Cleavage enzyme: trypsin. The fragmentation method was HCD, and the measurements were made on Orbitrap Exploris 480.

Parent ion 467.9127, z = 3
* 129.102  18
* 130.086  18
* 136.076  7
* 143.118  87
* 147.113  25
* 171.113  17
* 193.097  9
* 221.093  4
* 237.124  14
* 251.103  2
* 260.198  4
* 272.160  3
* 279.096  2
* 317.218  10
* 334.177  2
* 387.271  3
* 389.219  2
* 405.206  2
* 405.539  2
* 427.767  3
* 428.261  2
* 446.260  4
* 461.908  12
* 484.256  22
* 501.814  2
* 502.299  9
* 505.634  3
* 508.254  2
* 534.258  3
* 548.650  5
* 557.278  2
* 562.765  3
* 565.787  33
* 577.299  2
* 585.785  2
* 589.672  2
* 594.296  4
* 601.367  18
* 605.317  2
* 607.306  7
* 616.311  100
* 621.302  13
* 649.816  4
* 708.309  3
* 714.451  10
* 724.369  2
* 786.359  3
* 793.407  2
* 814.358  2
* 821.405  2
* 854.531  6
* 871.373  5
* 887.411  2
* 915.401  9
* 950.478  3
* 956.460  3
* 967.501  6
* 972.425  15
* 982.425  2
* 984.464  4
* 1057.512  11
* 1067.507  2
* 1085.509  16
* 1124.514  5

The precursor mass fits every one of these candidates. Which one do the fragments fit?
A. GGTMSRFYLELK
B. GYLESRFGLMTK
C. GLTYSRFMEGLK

C, GLTYSRFMEGLK. Ion types: b and y; matched: 2 for A, 3 for B and 14 for C.

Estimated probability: 99%
What each peak is: y10(2+) (616.311), a2 (143.118), y9(2+) (565.787), y1 (147.113), y8(2+) (484.256), y1-H2O (129.102), y1-NH3 (130.086), b2 (171.113), b9 (1085.509), precursor-H2O(3+) (461.908), a9 (1057.512), y3 (317.218), y10-H2O(2+) (607.306), immonium Y (136.076), y8 (967.501), b10-H2O (1124.514), y2 (260.198), y4 (446.260), y8-NH3 (950.478), b10-H2O(2+) (562.765), b8 (956.460), b9-H2O(2+) (534.258), b3 (272.160), y5 (577.299), y9-NH3(2+) (557.278), y6 (724.369), internal TYSR (508.254), internal YS (251.103), b9-H2O (1067.507)
Probable co-eluting peptide: GYIVDLVR, charge 2, m/z 467.77; its peaks: b2 (221.093), b3 (334.177), y3 (387.271), y4 (502.299), y5 (601.367), y6 (714.451)